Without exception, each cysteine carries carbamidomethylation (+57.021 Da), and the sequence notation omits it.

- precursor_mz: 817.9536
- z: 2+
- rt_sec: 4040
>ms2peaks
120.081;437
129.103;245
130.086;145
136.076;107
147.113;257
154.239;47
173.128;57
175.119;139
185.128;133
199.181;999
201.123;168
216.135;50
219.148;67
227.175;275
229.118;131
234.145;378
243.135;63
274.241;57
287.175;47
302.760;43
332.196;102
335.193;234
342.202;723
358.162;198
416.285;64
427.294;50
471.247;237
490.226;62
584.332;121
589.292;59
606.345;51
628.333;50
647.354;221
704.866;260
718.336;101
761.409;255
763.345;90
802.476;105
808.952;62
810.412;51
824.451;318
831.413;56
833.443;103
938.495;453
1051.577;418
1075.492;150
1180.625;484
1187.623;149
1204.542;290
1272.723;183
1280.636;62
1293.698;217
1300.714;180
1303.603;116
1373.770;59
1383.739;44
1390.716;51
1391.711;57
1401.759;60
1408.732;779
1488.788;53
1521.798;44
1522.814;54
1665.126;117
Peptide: unknown

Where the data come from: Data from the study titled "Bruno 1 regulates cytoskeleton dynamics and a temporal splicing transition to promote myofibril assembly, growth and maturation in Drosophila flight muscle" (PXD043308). Material from Drosophila melanogaster was analysed. Recorded for this sample: material: flight muscle. The peptides come from proteins digested with trypsin. Instrument used: Q Exactive HF. Fragmentation used: HCD.